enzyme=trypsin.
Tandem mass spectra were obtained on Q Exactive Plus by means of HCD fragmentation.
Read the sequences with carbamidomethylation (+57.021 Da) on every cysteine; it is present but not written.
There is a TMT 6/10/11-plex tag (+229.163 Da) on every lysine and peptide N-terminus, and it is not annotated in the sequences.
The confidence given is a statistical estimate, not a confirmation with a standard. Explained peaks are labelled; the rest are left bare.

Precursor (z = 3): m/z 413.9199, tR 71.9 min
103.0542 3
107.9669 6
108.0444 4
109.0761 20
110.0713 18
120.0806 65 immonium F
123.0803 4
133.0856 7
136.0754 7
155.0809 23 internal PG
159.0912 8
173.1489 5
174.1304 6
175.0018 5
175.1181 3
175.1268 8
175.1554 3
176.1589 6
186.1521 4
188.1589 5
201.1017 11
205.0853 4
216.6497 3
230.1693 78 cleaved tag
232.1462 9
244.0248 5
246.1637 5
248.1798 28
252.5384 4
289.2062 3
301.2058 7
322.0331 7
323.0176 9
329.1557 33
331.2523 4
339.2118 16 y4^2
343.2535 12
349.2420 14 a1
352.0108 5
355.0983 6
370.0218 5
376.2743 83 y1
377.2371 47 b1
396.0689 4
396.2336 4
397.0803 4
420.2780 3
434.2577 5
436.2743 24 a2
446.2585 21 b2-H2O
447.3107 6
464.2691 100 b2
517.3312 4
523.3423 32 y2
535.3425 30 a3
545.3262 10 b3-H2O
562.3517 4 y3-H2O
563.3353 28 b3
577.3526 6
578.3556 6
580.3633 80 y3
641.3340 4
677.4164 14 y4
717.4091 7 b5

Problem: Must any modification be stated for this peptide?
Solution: Modifications to report: none.

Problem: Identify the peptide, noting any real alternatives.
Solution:
1. FSVPGFK - very high

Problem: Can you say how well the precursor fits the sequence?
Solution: The calculated m/z equals 413.9216; accordingly, the error equals -4.0 ppm.